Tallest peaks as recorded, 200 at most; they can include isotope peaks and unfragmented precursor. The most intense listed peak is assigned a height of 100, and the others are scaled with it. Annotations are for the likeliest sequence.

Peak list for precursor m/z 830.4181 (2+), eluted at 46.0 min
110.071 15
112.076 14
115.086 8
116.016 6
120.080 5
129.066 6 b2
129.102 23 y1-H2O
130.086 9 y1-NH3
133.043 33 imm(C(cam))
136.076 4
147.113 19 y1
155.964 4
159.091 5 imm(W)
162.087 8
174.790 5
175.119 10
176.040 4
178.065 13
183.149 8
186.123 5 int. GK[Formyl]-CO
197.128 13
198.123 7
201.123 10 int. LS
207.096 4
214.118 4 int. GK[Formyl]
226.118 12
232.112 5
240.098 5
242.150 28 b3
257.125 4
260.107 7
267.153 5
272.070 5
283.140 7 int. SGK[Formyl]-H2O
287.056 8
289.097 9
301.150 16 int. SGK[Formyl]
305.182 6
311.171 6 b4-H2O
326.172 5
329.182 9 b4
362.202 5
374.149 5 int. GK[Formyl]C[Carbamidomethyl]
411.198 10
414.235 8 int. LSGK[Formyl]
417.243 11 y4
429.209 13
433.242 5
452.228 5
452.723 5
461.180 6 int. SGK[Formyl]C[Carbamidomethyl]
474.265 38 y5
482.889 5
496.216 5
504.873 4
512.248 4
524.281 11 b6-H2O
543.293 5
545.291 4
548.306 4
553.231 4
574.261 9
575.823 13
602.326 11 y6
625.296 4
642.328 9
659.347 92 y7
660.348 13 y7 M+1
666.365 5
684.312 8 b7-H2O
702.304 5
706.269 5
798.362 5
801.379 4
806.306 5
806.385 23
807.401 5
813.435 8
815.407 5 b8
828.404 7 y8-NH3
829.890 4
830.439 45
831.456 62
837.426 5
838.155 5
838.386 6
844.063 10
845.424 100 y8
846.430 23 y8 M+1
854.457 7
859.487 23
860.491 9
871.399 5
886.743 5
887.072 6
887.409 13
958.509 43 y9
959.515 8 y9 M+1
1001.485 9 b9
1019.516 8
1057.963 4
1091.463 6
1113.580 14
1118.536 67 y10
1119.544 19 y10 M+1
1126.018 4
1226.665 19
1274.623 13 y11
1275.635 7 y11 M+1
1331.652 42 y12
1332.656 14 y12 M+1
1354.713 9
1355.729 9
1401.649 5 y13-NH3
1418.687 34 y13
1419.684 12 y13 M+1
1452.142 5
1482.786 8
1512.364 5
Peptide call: GALSGK[Formyl]C[Carbamidomethyl]IWGQGGNVK (probable, 90%)
Mods: formylation on K6 and carbamidomethylation on C7 | Mass error: +1.1 ppm | Measured neutral mass: 1658.822 Da | Order not shown by the fragments: G1-A2, G13-V15

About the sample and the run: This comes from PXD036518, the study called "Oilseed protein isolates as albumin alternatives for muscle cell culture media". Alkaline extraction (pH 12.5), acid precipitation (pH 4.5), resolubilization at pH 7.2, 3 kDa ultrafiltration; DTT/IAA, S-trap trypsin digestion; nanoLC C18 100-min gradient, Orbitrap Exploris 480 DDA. Sample conditions: organism: Brassica napus; material: rapeseed protein isolate; extract: alkaline extraction, acid precipitation, soluble at pH 7.2, ultrafiltration 3 kDa. The proteins were cleaved with trypsin. The peptide ions were fragmented by HCD; the mass spectrometer was Orbitrap Exploris 480.